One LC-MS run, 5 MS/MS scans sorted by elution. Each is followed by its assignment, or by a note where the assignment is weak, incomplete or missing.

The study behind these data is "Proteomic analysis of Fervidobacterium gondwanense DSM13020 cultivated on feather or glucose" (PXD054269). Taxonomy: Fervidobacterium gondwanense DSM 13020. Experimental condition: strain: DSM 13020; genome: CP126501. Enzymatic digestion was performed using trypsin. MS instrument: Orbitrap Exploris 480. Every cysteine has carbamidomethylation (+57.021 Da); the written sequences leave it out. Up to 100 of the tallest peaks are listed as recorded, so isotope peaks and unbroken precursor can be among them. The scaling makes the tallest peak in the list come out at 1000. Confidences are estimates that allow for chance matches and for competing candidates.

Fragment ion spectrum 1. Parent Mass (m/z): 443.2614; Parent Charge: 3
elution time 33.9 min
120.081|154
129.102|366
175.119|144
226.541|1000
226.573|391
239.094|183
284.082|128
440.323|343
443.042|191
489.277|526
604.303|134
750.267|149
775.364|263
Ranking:
- KVLVIGGGDGGSIR	very likely
Mass error: +0.3 ppm
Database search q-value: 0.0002
Source protein: Polyamine aminopropyltransferase (speE, A0A1M7SWV7)
Observed mass: 1326.762 Da
Annotation: y1 175.12 | b4 440.32 | y5 489.28 | y6 604.30 | y9 775.36

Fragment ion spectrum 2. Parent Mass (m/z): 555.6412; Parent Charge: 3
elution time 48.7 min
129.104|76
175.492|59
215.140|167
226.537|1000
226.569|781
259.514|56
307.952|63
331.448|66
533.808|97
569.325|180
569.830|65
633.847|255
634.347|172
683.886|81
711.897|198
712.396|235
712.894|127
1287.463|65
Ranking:
- ELGVEAVIIGHSERR	very likely
Mass error: +0.7 ppm
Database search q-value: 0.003
Source protein: Triosephosphate isomerase (tpiA, A0A1M7T648)
Observed mass: 1663.902 Da
Annotation: a2 215.14 | y9^2+ 533.81 | y10^2+ 569.33 | y10^2+ M+1 569.83 | y11^2+ 633.85 | y11^2+ M+1 634.35 | y13^2+ 711.90 | y13^2+ M+1 712.40 | y13^2+ M+2 712.89

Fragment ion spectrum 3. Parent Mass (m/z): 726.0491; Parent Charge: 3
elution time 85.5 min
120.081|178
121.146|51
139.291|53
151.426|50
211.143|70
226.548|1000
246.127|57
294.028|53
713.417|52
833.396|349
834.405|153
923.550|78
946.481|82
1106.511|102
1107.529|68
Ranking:
- ALKEGLTPIFCIGETLEER	very likely
Mass error: +0.4 ppm
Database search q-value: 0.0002
Source protein: Triosephosphate isomerase (tpiA, A0A1M7T648)
Observed mass: 2175.125 Da
Annotation: immonium F 120.08 | b7 713.42 | y7 833.40 | y7 M+1 834.41 | b9 923.55 | y8 946.48 | y9 1106.51

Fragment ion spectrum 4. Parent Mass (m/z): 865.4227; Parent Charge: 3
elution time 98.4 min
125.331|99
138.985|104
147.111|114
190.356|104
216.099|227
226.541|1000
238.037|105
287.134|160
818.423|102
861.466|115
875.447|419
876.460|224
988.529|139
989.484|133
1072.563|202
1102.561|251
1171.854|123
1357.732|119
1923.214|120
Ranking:
- SGAAISM[Oxidation]PGMMDTILNLGLNDETVK	long shot
- SGAAISMPGMM[Oxidation]DTILNLGLNDETVK	long shot
- SGAAISMPGM[Oxidation]MDTILNLGLNDETVK	long shot
Source protein: Pyruvate, phosphate dikinase (SAMN02745226_00613, A0A1M7S7Q3)
Observed mass: 2593.246 Da
Annotation, assuming the first: y1 147.11 | b3 216.10 | b4 287.13 | y7 818.42 | y8 875.45 | y9 988.53 | y10 1102.56

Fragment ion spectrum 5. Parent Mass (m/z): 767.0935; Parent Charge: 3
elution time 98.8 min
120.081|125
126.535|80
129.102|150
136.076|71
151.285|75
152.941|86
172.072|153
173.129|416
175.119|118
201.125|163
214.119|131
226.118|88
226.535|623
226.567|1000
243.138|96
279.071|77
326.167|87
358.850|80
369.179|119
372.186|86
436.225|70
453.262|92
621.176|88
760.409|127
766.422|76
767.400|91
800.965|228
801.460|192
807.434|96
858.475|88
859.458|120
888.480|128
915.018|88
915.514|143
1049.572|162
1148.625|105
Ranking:
- SLGNVIDPLEIVNKYGADILR	very likely
Mass error: +0.1 ppm
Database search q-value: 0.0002
Source protein: Isoleucine--tRNA ligase (ileS, A0A1M7TER0)
Observed mass: 2298.259 Da
Annotation: immonium Y 136.08 | a2 173.13 | y1 175.12 | b2 201.13 | b4 372.19 | y14^2+ 800.97 | y14^2+ M+1 801.46 | y7 807.43 | y15^2+ 858.48 | y16^2+ 915.02 | y16^2+ M+1 915.51 | y9 1049.57 | y10 1148.63